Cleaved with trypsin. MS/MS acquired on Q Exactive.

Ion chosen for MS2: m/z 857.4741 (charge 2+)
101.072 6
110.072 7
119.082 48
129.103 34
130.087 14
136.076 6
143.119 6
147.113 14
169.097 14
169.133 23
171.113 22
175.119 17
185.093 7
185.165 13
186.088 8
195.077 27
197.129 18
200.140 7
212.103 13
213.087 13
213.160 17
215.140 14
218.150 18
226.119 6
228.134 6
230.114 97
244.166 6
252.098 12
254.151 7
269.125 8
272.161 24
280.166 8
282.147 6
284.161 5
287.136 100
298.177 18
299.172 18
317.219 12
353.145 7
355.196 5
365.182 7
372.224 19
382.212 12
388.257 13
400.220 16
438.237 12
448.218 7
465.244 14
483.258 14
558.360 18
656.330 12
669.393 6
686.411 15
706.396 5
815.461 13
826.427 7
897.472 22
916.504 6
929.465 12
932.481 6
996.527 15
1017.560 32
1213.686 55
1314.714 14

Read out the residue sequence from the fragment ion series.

Precursor (2+) at m/z 857.4741: neutral mass 1712.934 Da.

From the C-terminus, the y series, with water plus one proton (19.018) as its origin:
y1 147.113: +128.095 = K
y2 218.150: +71.037 = A
y3 317.219: +99.069 = V
y4 388.257: +71.038 = A
y6 558.360: +170.103 = a gap that fits A + V, or G + L/I (order open)
y7 686.411: +128.051 = Q
y8 815.461: +129.050 = E
y9 916.504: +101.043 = T
y10 1017.560: +101.056 = T
y12 1213.686: +196.126 = a gap that fits P + V (order open)
y13 1314.714: +101.028 = T
MH+ exceeds the last y ion by 399.23, corresponding to residues left unassigned

b series, reading in from the N-terminus, initial value a proton (1.007):
b2 230.114: +229.107 = a gap that fits Q + T (order open)
b3 287.136: +57.022 = G
b4 400.220: +113.084 = L/I

Combined: {229.107}GLT{196.126}TTEQ{170.103}AVAK. These steps give only the mass of each gap. Leu and Ile weigh the same, so both are written L.

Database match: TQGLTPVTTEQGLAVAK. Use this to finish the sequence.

229.107 = TQ (calculated 229.106)
196.126 = PV (calculated 196.121)
170.103 = GL (calculated 170.106)
Its calculated mass is 1712.931 Da, and the precursor gives 1712.934.

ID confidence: 0.99
Peak identities:
m/z 147.113: y1 +K
m/z 218.150: y2 +A
m/z 317.219: y3 +V
m/z 388.257: y4 +A
m/z 558.360: y6 +GL
m/z 686.411: y7 +Q
m/z 815.461: y8 +E
m/z 916.504: y9 +T
m/z 1017.560: y10 +T
m/z 1213.686: y12 +PV
m/z 1314.714: y13 +T
m/z 230.114: b2 +TQ
m/z 287.136: b3 +G
m/z 400.220: b4 +L
m/z 129.103: y1-H2O
m/z 130.087: y1-NH3
m/z 200.140: y2-H2O
m/z 669.393: y7-NH3
m/z 212.103: b2-H2O
m/z 213.087: b2-NH3
m/z 269.125: b3-H2O
m/z 382.212: b4-H2O
m/z 483.258: b5-H2O
m/z 372.224: a4
m/z 143.119: int(GL-CO)
m/z 169.133: int(PV-CO)
m/z 171.113: int(GL)
m/z 186.088: int(QG)
m/z 197.129: int(PV)
m/z 215.140: int(LT)
m/z 254.151: int(GLT-H2O)
m/z 272.161: int(GLT)
m/z 280.166: int(TPV-H2O)
m/z 298.177: int(TPV)
m/z 299.172: int(QGL)
m/z 656.330: int(PVTTEQ)
m/z 101.072: imm(Q)